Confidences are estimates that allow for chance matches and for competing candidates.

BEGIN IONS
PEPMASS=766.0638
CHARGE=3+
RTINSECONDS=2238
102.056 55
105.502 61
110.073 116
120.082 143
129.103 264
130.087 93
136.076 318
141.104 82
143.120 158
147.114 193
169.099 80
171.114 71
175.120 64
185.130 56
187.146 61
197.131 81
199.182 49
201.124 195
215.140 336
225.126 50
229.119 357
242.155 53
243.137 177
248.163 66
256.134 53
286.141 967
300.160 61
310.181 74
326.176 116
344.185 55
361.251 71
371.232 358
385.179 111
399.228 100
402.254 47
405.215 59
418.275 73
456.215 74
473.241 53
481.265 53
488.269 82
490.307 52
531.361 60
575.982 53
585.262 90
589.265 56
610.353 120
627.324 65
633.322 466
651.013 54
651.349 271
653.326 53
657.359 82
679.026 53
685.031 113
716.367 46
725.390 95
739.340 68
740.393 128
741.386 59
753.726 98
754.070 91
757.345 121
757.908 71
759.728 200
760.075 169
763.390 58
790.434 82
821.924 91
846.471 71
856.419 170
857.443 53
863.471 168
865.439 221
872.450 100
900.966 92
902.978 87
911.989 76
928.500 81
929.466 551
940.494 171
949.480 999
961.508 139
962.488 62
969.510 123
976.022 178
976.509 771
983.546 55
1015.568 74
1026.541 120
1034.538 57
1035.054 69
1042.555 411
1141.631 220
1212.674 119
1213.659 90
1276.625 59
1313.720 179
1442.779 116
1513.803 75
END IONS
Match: VEGLPASEAETAVLGFDHAAVGR [0.99]
Modifications: none; Share of listed intensity explained: 48%; Bonds covered: 18 of 22; Source protein: Histidine kinase (C3Y92_18745, A0A4P6HPE6); Position in protein: 301-323; Precursor neutral mass: 2295.170 Da; Order not shown by the fragments: V1-E2, H18-A19, A20-G22
Labelled peaks: y1 at 175.120, y4 at 402.254, y6 at 610.353, y7 at 725.390, y8 at 872.450, y9 at 929.466, y10 at 1042.555, y11 at 1141.631, y12 at 1212.674, y13 at 1313.720, y13++ at 657.359, y14 at 1442.779, y15 at 1513.803, y16++ at 821.924, y17++ at 865.439, y18++ at 900.966, y19++ at 949.480, y21++ at 1034.538, b2 at 229.119, b3 at 286.141, b4 at 399.228, y17-H2O++ at 856.419, y19-H2O++ at 940.494, a2 at 201.124, a4 at 371.232, prec-H2O+++ at 760.075, int AAV at 242.155, int PAS at 256.134, int EGL at 300.160, int PASE at 385.179, int PASEA at 456.215, int PASEAE at 585.262, immonium E at 102.056, immonium H at 110.073, immonium F at 120.082

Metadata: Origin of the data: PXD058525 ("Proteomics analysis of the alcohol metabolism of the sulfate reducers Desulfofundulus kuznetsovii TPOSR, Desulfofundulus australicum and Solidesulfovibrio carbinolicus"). Conditions of this sample: material: cells; genotype: wild type; treatment: electron donor: methanol; dose: 20 mM; medium: sulfate basal medium with cobalt and vitamin B12; time: mid-exponential phase. The protein sample was treated with trypsin for digestion. The instrument in this experiment was Orbitrap Exploris 480; ions were fragmented by HCD.